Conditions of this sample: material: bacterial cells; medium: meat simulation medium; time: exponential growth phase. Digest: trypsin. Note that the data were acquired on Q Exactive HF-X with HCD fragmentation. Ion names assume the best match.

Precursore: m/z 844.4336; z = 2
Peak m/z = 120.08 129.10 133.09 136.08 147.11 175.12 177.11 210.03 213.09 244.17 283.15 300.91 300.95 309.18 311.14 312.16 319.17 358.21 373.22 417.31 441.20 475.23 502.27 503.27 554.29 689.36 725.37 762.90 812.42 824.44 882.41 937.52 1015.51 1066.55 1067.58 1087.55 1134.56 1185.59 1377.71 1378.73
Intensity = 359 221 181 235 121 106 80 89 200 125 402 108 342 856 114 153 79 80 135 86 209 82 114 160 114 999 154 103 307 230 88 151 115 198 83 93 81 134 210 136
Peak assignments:
- y1 +K, 147.11
- y2 +P, 244.17
- y3 +N, 358.21
- y6 +ETH, 725.37
- y7 +V, 824.44
- y8 +I, 937.52
- y9 +E, 1066.55
- y12 +PDV, 1377.71
- y12++, 689.36
- y13++ +F, 762.90
- b2 +YF, 311.14
- y1-H2O, 129.10
- a2, 283.15
- int. PD, 213.09
- int. PDV, 312.16
- int. PDVE, 441.20
- int. PDVEI, 554.29
- immonium F, 120.08
- immonium Y, 136.08
Match: YFPDVEIVETHNPK
How sure: very strong
Formula: C78H114N18O24
Calculated monoisotopic mass: 1686.8253 Da
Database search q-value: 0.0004
Order not fixed by the main ion series: P3-V5, E9-H11